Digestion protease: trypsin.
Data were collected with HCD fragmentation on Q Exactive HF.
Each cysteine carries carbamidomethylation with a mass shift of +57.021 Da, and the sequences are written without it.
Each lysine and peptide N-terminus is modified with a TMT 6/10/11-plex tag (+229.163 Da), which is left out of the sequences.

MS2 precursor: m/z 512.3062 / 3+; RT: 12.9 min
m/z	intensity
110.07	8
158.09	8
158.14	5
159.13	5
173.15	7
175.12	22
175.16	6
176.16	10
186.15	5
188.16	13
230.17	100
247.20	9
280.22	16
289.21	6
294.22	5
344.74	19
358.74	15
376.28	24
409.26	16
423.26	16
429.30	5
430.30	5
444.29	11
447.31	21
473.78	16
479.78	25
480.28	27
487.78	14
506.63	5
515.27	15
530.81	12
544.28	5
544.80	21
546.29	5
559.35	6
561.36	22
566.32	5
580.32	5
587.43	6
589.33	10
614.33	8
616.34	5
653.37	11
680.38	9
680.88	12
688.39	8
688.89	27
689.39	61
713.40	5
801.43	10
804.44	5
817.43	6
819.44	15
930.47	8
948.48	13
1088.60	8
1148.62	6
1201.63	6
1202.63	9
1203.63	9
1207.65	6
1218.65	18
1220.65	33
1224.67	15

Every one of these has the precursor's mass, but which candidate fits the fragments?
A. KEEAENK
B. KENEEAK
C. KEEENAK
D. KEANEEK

(C)
Series b and y, matched ions: 8 for A, 11 for B, 13 for C and 7 for D.

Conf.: 0.99
Peak identities: 376.28 -> y1, 447.31 -> y2, 561.36 -> y3, 819.44 -> y5, 948.48 -> y6, 587.43 -> b1, 294.22 -> b1^2+, 358.74 -> b2^2+, 423.26 -> b3^2+, 487.78 -> b4^2+, 1088.60 -> b5, 544.80 -> b5^2+, 580.32 -> b6^2+, 429.30 -> y2-H2O, 801.43 -> y5-H2O, 930.47 -> y6-H2O, 506.63 -> precursor-NH3^3+, 230.17 -> cleaved tag